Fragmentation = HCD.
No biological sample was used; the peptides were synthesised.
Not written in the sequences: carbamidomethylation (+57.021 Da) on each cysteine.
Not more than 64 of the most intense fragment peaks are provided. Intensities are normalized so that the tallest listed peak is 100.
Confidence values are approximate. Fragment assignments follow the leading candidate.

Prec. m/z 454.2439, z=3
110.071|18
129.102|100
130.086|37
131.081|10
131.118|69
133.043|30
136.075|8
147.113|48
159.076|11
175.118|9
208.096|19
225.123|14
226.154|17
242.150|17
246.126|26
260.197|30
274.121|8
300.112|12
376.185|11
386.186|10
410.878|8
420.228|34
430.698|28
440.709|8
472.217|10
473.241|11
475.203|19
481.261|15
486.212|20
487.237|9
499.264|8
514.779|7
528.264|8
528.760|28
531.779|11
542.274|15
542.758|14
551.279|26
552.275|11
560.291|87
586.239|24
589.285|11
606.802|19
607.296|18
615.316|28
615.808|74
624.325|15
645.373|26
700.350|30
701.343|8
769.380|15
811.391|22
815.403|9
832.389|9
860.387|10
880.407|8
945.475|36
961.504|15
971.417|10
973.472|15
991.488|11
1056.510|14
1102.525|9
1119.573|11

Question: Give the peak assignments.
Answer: y(1) +K = 147.113, y(2) +L = 260.197, y(3) +C = 420.228, y(5) +PK = 645.373, y(7) +CR = 961.504, y(7)^2+ = 481.261, y(8)^2+ +T = 531.779, y(9) +G = 1119.573, y(9)^2+ = 560.291, y(10)^2+ +Q = 624.325, b(2) +LQ = 242.150, y(1)-18 = 129.102, y(1)-17 = 130.086, y(10)-18^2+ = 615.316, y(10)-17^2+ = 615.808, b(2)-17 = 225.123, b(9)-17^2+ = 542.758, int. PKC = 386.186, imm. C(cam) = 133.043

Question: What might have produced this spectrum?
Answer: LQGTCRPKCLK - 0.99

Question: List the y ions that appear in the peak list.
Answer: y1, y2, y3, y5, y7, y8, y9 and y10.

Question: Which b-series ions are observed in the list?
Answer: b2.

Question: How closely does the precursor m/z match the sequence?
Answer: By calculation the m/z is 454.2444, which means an error of -1.2 ppm.